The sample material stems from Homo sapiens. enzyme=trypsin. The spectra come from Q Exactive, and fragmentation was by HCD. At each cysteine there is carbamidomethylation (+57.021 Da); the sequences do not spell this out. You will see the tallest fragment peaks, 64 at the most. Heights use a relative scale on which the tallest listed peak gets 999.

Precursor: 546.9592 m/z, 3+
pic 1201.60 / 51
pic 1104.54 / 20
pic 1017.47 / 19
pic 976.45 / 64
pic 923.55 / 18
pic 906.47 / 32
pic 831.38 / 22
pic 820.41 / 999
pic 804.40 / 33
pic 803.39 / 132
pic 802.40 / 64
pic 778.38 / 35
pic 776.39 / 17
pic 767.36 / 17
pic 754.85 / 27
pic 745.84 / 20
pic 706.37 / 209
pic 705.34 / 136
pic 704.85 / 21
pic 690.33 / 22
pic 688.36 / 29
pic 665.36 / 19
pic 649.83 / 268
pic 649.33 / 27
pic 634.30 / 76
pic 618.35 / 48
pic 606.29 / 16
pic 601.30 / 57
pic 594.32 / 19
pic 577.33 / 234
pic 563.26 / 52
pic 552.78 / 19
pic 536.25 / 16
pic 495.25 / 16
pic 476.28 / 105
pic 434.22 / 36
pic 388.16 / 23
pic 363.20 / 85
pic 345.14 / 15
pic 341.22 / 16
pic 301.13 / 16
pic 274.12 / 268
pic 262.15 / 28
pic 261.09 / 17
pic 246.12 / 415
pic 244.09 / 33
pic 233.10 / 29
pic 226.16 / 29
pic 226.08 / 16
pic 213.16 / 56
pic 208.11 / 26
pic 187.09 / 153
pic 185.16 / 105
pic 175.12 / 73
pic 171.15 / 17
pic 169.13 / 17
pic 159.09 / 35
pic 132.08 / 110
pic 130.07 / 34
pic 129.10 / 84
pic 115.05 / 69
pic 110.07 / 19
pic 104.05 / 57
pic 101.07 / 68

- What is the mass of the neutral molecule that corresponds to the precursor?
  That works out to 1637.856 Da: (m/z − 1.00728) × 3.

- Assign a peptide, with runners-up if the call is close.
  * VLQPPKGDVAAECVR 99%

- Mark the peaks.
  649.83 → y12²⁺
185.16 → a2
634.30 → y5
175.12 → y1
101.07 → immonium Q
976.45 → y9
601.30 → y11²⁺
213.16 → b2
563.26 → y4
1201.60 → y11
434.22 → y3
804.40 → y7
704.85 → y13-H2O²⁺
1104.54 → y10
594.32 → b12-H2O²⁺
552.78 → y10²⁺
341.22 → b3
495.25 → int(PPKGD)

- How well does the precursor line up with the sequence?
  Theory gives m/z 546.9593; the error is then -0.1 ppm.